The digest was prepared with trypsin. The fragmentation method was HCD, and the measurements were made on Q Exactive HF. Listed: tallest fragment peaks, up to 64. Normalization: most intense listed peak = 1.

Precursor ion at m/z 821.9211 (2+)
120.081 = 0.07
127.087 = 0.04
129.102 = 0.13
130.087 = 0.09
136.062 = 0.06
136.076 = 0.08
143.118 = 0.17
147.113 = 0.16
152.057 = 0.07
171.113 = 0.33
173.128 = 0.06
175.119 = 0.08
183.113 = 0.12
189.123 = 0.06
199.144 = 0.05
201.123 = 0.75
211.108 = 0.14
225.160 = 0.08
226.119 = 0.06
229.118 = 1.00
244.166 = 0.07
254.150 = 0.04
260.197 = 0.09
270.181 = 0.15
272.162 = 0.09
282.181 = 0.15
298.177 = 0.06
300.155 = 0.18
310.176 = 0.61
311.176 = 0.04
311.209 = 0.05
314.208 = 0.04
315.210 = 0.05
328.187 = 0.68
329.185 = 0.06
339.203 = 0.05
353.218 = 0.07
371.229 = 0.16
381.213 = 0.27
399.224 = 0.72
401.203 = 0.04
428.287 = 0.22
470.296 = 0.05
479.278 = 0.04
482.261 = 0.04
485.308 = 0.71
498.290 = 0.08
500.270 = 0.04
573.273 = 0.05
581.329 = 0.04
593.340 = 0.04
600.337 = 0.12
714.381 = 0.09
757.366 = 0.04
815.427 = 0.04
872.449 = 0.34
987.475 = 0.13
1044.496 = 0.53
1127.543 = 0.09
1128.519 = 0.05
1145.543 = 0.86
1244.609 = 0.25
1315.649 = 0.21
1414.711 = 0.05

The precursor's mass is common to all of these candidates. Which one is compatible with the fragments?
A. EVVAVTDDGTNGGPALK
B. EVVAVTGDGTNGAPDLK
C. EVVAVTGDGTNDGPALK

Option: C; peptide: EVVAVTGDGTNDGPALK.

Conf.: 99%
Annotated peaks:
129.102  y1-18
130.087  y1-17
143.118  internal VA-28
147.113  y1
171.113  internal VA
199.144  internal VV
201.123  a2
211.108  b2-18
226.119  internal GPA
229.118  b2
254.150  internal AVT-18
260.197  y2
270.181  internal VVA
272.162  internal AVT
282.181  internal PAL
310.176  b3-18
314.208  y3-17
328.187  b3
329.185  internal AVTG
339.203  internal GPAL
371.229  a4
381.213  b4-18
399.224  b4
428.287  y4
470.296  a5
485.308  y5
498.290  b5
573.273  y12^2
581.329  b6-18
600.337  y6
714.381  y7
815.427  y8
872.449  y9
987.475  y10
1044.496  y11
1127.543  y12-18
1128.519  y12-17
1145.543  y12
1244.609  y13
1315.649  y14
1414.711  y15